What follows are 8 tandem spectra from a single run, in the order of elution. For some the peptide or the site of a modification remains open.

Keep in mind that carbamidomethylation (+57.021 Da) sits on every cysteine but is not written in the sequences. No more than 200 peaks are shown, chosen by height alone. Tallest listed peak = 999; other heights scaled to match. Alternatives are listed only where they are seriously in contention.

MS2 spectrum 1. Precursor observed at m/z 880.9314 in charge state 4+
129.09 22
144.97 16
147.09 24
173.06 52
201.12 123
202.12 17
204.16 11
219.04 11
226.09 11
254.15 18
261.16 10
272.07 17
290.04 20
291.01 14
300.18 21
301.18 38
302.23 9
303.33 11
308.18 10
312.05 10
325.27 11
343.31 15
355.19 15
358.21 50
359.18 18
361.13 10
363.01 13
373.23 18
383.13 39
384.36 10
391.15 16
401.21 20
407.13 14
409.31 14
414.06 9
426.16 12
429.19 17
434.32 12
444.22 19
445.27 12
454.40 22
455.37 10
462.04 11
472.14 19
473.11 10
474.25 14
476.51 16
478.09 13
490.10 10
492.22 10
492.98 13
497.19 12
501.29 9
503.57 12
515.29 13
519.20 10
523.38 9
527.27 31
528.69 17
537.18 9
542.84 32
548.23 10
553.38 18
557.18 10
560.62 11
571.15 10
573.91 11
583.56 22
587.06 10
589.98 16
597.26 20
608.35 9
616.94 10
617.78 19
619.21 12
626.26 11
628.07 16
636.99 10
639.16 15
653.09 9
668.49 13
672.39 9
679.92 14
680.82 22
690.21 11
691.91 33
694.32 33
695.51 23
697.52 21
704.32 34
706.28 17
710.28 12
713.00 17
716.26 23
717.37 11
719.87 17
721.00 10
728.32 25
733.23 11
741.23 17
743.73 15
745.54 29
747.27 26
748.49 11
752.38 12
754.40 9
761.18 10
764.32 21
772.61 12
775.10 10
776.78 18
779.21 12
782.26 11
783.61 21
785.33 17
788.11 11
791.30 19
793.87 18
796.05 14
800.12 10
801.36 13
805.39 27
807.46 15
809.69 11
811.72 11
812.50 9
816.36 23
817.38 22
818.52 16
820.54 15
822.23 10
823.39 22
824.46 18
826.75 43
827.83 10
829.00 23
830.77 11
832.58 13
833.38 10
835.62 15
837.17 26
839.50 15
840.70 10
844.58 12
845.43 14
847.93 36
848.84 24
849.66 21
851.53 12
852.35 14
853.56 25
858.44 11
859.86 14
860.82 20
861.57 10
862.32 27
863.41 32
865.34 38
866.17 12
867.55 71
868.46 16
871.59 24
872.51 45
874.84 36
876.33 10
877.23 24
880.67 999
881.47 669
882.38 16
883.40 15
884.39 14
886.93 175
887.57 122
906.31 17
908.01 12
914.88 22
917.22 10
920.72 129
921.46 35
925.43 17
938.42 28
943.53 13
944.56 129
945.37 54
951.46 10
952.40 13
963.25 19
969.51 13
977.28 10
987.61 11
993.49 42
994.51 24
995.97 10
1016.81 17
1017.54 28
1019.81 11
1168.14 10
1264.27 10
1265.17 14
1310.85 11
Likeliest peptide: AEVTAAM[+15.9949]ATPARPGTTEDATERPLQDEPPAAGPGK isolated at M+1, probability 80%; else AEVTAAMATPARP[+15.9949]GTTEDATERPLQDEPPAAGPGK isolated at M+1, probability 15%
The peaks do not settle the modification site.
Species: Mus musculus
Fragment matches for the first candidate: 129.09 [y1-H2O+], 147.09 [y1+], 173.06 [a2+], 201.12 [b2+], 204.16 [y2+], 300.18 [b3+], 301.18 [y3+], 358.21 [y4+], 373.23 [a4+], 401.21 [b4+], 429.19 [y5+], 444.22 [a5+], 597.26 [y7+], 694.32 [y8+], 805.39 [y9-H2O+], 823.39 [y9+], 862.32 [b9+], 867.55 [y17++], 886.93 [y26+++], 920.72 [y27+++ or b19-H2O++], 921.46 [y10-NH3+], 925.43 [y18++], 938.42 [y10+], 944.56 [y28+++]

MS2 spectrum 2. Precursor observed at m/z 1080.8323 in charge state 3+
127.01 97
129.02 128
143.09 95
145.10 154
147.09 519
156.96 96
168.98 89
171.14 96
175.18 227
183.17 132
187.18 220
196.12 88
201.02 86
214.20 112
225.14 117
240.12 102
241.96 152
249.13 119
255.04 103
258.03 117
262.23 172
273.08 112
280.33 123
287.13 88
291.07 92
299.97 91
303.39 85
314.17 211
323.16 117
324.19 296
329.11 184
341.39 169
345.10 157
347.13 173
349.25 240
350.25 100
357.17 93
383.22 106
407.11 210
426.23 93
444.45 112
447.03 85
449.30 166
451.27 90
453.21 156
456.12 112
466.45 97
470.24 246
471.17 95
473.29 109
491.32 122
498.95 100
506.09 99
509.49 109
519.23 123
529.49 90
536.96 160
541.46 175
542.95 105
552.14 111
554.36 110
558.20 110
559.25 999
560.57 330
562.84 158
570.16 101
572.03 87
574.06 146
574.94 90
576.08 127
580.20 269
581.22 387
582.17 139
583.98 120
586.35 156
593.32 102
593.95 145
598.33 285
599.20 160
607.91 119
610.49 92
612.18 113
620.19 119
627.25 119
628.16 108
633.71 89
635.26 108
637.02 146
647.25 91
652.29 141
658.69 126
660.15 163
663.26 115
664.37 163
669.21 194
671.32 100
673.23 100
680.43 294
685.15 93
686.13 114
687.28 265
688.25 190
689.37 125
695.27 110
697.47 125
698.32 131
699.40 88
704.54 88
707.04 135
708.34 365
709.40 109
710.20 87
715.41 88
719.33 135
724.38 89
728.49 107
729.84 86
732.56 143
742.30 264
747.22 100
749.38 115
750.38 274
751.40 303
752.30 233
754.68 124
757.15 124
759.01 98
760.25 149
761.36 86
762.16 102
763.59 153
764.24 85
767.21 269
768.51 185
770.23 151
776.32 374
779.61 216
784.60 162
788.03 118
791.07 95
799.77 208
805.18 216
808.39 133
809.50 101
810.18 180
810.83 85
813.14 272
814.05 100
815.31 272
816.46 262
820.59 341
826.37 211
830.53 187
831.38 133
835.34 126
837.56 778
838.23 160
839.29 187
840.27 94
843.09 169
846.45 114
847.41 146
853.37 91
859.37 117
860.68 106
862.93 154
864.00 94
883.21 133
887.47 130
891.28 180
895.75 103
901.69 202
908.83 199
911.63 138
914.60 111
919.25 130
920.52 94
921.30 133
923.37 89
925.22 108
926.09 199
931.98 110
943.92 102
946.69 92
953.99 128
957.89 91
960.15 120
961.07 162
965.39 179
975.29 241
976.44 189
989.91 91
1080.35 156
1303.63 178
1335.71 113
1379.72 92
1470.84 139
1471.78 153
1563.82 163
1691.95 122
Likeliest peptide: EGLPSCGNRNEVTGTNYSGVATCQQPLSSR isolated at M+1, probability 75%
Fragment matches: 175.18 [y1+ or y3++], 262.23 [y2+], 299.97 [b3+], 349.25 [y3+], 559.25 [y5+], 687.28 [y6+], 815.31 [y7+ or b8+], 975.29 [y8+], 976.44 [y8+ isotope], 1303.63 [y12+], 1470.84 [y27++]

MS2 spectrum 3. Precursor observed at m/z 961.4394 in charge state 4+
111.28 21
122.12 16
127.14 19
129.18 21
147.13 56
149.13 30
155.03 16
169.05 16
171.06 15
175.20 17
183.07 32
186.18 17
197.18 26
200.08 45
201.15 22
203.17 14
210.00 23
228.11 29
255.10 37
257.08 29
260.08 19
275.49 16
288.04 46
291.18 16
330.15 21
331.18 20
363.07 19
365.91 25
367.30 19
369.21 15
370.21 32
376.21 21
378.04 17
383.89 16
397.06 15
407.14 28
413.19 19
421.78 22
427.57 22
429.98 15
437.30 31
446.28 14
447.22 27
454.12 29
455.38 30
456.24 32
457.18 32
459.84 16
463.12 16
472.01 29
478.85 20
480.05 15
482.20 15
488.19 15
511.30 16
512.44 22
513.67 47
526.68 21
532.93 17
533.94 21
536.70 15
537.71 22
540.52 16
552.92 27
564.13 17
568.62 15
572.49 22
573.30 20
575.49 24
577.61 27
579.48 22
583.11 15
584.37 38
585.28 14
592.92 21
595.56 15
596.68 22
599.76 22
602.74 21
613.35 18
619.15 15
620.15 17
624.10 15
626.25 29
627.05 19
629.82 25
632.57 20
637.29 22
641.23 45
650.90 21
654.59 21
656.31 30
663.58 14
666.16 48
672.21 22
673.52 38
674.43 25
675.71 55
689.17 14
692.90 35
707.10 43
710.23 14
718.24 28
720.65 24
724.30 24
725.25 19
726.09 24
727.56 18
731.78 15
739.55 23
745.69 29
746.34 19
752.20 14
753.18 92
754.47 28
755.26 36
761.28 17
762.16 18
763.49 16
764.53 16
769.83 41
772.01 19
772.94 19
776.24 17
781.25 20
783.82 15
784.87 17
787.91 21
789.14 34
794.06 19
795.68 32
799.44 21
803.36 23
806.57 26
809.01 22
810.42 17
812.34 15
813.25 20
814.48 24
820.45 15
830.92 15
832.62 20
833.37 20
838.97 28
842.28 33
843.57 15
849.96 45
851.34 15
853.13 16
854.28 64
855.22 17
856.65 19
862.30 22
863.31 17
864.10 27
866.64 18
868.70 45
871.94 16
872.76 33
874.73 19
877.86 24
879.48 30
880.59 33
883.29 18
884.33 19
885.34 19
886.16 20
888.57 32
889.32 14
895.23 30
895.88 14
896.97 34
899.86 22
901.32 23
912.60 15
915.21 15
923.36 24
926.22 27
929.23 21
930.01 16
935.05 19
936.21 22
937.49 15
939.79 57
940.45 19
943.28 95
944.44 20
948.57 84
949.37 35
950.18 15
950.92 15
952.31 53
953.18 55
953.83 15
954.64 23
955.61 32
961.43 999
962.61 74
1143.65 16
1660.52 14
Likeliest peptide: QVPVMQGAGMQGASM[+15.9949]QGGSQPGGFSPGQSQVTPQDHEK isolated at M+1, probability 45%; else QVPVMQGAGM[+15.9949]QGASMQGGSQPGGFSPGQSQVTPQDHEK isolated at M+1, probability 25%; else QVPVM[+15.9949]QGAGMQGASMQGGSQPGGFSPGQSQVTPQDHEK isolated at M+1, probability 20%
The peaks do not settle the modification site.
Species: Mus musculus
Fragment matches for the first candidate: 147.13 [y1+], 200.08 [a2+], 210.00 [b2-H2O+], 228.11 [b2+], 413.19 [y3+], 656.31 [y5+], 753.18 [y6+], 854.28 [y7+], 855.22 [y7+ isotope], 948.57 [y18++ or y28+++], 953.18 [y8+]

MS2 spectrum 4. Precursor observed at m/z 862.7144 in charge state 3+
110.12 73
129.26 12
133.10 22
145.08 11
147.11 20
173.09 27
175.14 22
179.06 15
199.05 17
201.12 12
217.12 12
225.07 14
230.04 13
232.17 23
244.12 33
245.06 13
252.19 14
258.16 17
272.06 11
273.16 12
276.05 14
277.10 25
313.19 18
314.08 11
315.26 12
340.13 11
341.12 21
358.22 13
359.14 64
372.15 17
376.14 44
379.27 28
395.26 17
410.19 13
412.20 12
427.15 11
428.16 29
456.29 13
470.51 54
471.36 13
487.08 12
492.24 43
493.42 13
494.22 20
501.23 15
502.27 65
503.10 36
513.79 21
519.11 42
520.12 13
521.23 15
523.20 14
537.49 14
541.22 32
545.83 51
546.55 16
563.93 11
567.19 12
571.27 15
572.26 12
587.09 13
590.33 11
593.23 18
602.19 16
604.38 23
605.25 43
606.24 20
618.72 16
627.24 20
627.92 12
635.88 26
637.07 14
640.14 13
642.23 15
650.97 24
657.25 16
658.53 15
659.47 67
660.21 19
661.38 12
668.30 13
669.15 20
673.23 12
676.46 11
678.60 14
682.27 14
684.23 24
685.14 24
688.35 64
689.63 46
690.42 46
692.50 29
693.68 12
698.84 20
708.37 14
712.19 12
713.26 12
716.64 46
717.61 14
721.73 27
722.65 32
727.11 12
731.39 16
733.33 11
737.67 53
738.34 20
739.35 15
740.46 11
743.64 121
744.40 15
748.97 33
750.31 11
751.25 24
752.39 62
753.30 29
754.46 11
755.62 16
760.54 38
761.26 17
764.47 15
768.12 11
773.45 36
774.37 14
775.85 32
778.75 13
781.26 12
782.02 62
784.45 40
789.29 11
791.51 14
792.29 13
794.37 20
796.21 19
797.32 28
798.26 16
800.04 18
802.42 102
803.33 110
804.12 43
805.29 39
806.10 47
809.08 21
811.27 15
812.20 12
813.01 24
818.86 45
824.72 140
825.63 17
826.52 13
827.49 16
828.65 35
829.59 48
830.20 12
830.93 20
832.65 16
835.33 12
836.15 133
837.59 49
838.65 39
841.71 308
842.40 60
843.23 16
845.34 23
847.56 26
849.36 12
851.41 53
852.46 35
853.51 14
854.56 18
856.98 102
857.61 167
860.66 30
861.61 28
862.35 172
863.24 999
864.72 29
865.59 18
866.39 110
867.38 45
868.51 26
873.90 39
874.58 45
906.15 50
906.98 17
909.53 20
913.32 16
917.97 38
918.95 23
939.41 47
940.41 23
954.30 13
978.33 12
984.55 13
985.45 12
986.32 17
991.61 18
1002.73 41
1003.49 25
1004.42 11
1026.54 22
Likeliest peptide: N[+0.9840]GADCPCHQLDNLSHNFLIM[+15.9949]GR, probability 98%
Modified residues: deamidation on N1 and oxidation on M20 | Precursor error: +0.2 ppm | Species: Mus musculus | Order taken from the database: P6-C7, L10-D11, S14-H15
Fragment matches: 110.12 [Imm-H], 173.09 [b2+], 175.14 [y1+], 232.17 [y2+], 244.12 [b3+], 359.14 [b4+], 379.27 [y3+], 492.24 [y4+], 493.42 [y4+ isotope], 519.11 [b5+], 520.12 [b5+ isotope], 605.25 [y5+], 606.24 [y5+ isotope], 659.47 [y11++], 692.50 [b12++], 743.64 [y18+++], 748.97 [b13++], 752.39 [y6+], 753.30 [y6+ isotope], 773.45 [y13++], 824.72 [y21+++], 837.59 [y14++], 856.98 [parent-H2O+++], 866.39 [y7+], 867.38 [y7+ isotope], 906.15 [y15++], 913.32 [b8+], 917.97 [b16++]

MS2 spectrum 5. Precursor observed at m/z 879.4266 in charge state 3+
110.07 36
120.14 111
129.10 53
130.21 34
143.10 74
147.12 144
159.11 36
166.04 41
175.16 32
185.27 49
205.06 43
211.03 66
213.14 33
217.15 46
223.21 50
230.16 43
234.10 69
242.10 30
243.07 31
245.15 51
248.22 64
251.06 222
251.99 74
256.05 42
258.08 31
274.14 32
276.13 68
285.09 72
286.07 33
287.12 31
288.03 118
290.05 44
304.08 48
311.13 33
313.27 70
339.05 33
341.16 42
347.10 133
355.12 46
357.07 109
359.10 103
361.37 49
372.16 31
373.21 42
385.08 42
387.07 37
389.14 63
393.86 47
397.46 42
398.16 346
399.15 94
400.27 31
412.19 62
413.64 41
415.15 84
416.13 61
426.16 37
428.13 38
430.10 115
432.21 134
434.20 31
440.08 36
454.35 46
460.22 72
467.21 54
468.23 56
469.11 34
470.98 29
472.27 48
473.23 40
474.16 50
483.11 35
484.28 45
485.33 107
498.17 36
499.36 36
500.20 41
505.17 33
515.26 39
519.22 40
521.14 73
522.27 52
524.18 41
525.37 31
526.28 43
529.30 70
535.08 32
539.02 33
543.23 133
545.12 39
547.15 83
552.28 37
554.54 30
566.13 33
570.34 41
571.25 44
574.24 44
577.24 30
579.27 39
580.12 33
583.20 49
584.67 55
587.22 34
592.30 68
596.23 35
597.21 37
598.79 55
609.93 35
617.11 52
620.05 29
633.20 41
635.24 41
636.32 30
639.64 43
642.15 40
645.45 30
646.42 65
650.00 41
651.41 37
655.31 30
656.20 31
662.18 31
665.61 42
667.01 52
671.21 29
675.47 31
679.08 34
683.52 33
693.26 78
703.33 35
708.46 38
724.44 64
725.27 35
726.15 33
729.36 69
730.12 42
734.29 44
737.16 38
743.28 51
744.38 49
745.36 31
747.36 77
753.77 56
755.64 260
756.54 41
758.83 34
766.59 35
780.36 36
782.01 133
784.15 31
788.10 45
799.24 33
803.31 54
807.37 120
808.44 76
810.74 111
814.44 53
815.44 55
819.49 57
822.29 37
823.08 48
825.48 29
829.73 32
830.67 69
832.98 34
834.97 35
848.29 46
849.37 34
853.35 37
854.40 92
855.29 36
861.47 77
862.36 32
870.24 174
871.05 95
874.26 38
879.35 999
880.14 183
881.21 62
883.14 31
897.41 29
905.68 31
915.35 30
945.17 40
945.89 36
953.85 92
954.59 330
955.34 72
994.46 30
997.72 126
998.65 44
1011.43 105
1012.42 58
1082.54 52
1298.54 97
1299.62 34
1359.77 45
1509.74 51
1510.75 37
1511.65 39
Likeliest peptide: AADGDLVSPATQPCAVLDSFKETSR isolated at M+1, probability 90%
Modified residues: only the fixed ones | Species: Mus musculus | Order taken from the database: G4-D5, P13-V16, S19-S24
Fragment matches: 120.14 [Imm-F], 143.10 [b2+], 175.16 [y1+], 230.16 [a3+], 258.08 [b3+], 430.10 [b5+], 485.33 [y8++], 543.23 [b6+], 729.36 [b8+], 755.64 [y13++], 810.74 [y14-H2O++ or y14-NH3++], 819.49 [y14++], 854.40 [y7+], 855.29 [y7+ isotope], 870.24 [y15++], 897.41 [b10+], 905.68 [y16++], 997.72 [y18++], 1082.54 [y9+], 1509.74 [y13+], 1510.75 [y13+ isotope]

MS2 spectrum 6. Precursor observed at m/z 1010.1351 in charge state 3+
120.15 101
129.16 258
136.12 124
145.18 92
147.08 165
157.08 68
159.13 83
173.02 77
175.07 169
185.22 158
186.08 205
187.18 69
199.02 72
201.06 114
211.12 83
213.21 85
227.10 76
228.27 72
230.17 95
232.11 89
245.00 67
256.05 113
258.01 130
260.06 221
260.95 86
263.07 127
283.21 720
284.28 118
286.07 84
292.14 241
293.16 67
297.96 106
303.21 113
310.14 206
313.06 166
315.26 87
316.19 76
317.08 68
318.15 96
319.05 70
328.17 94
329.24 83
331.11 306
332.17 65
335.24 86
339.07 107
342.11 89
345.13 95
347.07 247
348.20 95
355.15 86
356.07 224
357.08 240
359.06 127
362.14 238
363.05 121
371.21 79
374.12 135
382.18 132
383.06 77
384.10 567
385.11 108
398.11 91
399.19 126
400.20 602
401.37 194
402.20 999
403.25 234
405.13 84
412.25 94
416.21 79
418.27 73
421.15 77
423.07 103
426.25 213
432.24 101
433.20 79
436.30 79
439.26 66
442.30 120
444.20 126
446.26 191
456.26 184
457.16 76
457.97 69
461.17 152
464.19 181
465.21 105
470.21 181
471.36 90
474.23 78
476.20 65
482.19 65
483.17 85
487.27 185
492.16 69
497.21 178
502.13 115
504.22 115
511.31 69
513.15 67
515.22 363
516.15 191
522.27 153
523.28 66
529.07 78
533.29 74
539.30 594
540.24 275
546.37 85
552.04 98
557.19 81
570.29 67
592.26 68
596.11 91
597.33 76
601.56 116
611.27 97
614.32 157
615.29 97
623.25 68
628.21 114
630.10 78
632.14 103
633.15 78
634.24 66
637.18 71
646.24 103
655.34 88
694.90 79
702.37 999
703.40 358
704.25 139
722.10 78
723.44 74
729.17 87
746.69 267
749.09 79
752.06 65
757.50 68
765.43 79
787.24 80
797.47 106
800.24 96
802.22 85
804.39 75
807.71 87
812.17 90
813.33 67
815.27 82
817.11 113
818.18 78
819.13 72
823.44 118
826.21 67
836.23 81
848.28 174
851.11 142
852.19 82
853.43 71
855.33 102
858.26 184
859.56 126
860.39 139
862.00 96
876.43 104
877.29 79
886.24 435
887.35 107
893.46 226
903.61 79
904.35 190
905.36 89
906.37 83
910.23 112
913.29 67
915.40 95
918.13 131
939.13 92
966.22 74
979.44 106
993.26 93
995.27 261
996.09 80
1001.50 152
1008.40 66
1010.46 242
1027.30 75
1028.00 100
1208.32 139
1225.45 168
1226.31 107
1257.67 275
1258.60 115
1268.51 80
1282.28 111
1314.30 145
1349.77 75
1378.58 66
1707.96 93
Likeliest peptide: KELVEECDQPKNDEATPAADSSPN[+0.9840]LNR, probability 35%; else KELVEECDQPKNDEATPAADSSPNLNR isolated at M+1, probability 10%; else KELVEECDQPKNDEATPAADSSPNLN[+0.9840]R, probability 5%
A deamidated peptide is hard to tell from a heavier isotope of the unmodified one.
Fragment matches for the first candidate: 157.08 [y1-H2O+], 175.07 [y1+], 186.08 [b3++], 230.17 [a2+], 258.01 [b2+], 371.21 [b3+], 384.10 [y3-H2O+], 385.11 [y3-H2O+ isotope], 402.20 [y3+], 403.25 [y3+ isotope], 470.21 [b4+], 614.32 [y5+], 893.46 [b15++], 903.61 [y8+], 1028.00 [b18++], 1208.32 [b22++], 1314.30 [b24++]

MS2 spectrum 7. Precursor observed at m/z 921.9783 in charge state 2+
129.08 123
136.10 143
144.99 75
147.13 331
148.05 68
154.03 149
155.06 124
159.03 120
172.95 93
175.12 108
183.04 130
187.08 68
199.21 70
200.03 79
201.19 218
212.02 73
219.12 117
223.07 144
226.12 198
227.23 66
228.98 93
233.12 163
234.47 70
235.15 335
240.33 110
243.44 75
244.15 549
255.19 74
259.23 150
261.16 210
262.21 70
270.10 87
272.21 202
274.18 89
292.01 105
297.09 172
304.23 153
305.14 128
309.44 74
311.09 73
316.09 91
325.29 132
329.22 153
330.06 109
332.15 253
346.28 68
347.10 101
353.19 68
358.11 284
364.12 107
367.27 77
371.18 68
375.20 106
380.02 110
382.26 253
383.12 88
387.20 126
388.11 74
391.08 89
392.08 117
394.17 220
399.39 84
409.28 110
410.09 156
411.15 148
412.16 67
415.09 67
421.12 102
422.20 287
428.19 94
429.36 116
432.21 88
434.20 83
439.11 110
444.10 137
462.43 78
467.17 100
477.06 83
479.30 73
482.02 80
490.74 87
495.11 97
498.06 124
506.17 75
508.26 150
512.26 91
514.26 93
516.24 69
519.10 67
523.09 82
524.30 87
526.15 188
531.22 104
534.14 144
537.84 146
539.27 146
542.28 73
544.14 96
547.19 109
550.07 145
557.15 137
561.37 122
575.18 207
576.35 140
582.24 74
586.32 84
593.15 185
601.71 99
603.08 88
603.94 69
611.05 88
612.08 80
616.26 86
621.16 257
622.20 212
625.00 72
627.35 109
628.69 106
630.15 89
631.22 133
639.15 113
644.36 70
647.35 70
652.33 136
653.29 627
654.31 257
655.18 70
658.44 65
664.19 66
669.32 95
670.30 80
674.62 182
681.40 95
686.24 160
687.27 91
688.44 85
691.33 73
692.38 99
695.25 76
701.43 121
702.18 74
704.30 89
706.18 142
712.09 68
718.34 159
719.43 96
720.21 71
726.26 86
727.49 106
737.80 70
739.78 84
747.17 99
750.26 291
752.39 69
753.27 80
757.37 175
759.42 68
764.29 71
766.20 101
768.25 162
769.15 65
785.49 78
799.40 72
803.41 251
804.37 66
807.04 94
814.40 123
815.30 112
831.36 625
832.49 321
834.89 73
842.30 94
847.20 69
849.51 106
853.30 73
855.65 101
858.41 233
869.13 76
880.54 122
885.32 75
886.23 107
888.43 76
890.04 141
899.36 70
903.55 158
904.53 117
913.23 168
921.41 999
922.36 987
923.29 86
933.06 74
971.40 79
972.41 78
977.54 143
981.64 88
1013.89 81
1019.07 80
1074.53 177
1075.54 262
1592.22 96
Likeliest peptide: SM[+15.9949]FGSLEPPNIPQALPK isolated at M+1, probability 99%
Modified residues: oxidation on M2 | Species: Mus musculus | Order taken from the database: S1-M2, N10-I11, P12-Q13, A14-L15
Fragment matches: 147.13 [y1+], 226.12 [y2-H2O+], 235.15 [b2+], 244.15 [y2+], 364.12 [b3-H2O+], 382.26 [b3+], 383.12 [b3+ isotope], 421.12 [b4-H2O+], 428.19 [y4+], 439.11 [b4+], 508.26 [b5-H2O+], 526.15 [b5+], 621.16 [b6-H2O+], 639.15 [b6+], 653.29 [y6+], 654.31 [y6+ isotope], 750.26 [b7-H2O+], 768.25 [b7+], 769.15 [b7+ isotope], 880.54 [y8+], 977.54 [y9+], 1074.53 [y10+]

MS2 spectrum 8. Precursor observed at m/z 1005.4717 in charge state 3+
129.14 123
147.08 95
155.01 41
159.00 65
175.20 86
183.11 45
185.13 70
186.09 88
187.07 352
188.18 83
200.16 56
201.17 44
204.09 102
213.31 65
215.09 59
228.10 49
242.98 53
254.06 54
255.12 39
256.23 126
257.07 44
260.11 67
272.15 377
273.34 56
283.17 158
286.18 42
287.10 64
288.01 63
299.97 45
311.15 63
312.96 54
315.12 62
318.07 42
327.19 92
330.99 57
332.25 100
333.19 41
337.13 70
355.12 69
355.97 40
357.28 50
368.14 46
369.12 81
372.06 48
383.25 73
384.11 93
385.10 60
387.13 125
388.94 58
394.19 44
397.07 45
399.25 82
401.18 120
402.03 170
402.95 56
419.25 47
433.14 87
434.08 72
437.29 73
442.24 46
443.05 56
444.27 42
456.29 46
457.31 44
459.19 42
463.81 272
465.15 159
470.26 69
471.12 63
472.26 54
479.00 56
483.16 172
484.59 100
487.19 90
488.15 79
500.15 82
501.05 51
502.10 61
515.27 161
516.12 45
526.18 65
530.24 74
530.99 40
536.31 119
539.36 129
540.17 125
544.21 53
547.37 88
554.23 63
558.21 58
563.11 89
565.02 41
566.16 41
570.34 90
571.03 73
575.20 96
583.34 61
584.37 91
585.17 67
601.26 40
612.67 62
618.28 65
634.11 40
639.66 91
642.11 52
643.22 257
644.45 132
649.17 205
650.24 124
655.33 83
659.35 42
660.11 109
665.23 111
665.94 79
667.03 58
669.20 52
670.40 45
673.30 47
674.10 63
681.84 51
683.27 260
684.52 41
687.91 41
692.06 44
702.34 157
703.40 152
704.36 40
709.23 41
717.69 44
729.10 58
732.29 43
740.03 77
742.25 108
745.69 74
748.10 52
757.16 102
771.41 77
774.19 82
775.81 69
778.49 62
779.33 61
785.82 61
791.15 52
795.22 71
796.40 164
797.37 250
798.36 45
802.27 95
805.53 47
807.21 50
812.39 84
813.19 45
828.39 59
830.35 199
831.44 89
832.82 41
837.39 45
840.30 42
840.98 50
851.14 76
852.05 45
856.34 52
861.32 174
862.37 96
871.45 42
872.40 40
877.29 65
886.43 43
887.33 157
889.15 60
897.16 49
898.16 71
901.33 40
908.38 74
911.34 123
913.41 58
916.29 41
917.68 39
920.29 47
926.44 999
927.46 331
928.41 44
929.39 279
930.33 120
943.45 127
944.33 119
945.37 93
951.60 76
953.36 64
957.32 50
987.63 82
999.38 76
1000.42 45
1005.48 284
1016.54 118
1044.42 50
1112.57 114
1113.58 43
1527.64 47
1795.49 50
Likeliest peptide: PGTVGAAEFVSPCETGDNIGEPSVLEEPR, probability 99%
Modified residues: only the fixed ones | Precursor error: -1.4 ppm | Order taken from the database: P1-G2, T3-V4, G5-A6, P12-C13, E14-I19, G20-E21, P22-S23
Fragment matches: 155.01 [b2+], 175.20 [y1+], 228.10 [a3+], 254.06 [y2-H2O+], 272.15 [y2+], 327.19 [a4+], 337.13 [b4-H2O+], 355.12 [b4+], 384.11 [y3-NH3+ or a5+], 394.19 [b5-H2O+], 401.18 [y3+], 463.81 [y8++], 465.15 [b6-H2O+ or b10++], 483.16 [b6+], 530.24 [y4+], 536.31 [b7-H2O+], 554.23 [b7+], 643.22 [y5+], 655.33 [a8+], 665.23 [b8-H2O+], 683.27 [b8+], 742.25 [y6+], 812.39 [y7-NH3+ or b9-H2O+], 830.35 [b9+], 831.44 [b9+ isotope], 871.45 [y16++], 908.38 [y8-H2O+], 911.34 [b10-H2O+], 926.44 [y8+], 927.46 [y8+ isotope], 929.39 [b10+], 930.33 [b10+ isotope], 1016.54 [b11+], 1112.57 [y10+]

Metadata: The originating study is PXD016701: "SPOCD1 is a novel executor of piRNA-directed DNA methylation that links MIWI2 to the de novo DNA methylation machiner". Sample: Mus musculus. The sample: material: foetal testis; time: embryonic day 16.5; genotype: wild type; treatment: benzonase; extract: anti-HA immunoprecipitation. Peptides were generated by digestion with trypsin. For these measurements the instrument was Orbitrap Fusion Lumos and fragmentation was done by HCD. Fragment masses are of low resolution, good to about 0.5 m/z.